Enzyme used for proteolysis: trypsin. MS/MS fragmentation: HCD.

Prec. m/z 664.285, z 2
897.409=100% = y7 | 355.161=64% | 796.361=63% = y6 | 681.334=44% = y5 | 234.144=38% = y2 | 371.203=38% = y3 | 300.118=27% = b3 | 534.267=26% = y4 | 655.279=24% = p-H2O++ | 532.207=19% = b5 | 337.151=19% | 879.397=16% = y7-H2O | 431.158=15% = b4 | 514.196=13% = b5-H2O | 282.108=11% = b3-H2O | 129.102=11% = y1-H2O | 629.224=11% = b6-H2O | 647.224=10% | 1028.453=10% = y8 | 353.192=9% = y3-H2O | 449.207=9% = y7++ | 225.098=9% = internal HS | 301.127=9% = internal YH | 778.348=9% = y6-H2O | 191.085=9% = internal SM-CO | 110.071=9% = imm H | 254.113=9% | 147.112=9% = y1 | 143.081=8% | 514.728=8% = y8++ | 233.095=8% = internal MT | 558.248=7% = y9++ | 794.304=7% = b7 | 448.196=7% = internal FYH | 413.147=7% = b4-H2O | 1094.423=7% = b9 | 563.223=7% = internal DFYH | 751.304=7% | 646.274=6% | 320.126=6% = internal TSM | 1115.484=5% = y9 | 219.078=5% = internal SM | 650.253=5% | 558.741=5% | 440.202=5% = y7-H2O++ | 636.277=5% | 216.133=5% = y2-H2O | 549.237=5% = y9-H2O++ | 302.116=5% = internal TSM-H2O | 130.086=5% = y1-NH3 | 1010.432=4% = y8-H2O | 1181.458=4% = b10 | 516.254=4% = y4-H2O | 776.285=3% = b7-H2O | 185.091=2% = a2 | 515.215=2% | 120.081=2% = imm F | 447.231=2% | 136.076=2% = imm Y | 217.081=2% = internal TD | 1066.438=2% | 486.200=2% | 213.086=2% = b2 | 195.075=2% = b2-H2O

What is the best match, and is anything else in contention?
[-17.0265]-QTSMTDFYHSK
Match probability: 0.99
Other possibilities: none close

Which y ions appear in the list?
y1, y2, y3, y4, y5, y6, y7, y8 and y9.

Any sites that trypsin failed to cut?
The peptide contains none.

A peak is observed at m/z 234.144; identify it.
Identity of m/z 234.144: y2 - the last 2 residues (SK), charge 1+.

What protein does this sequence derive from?
Cyclin-dependent kinase inhibitor 1 (CDKN1A, P38936), residues 144 to 154.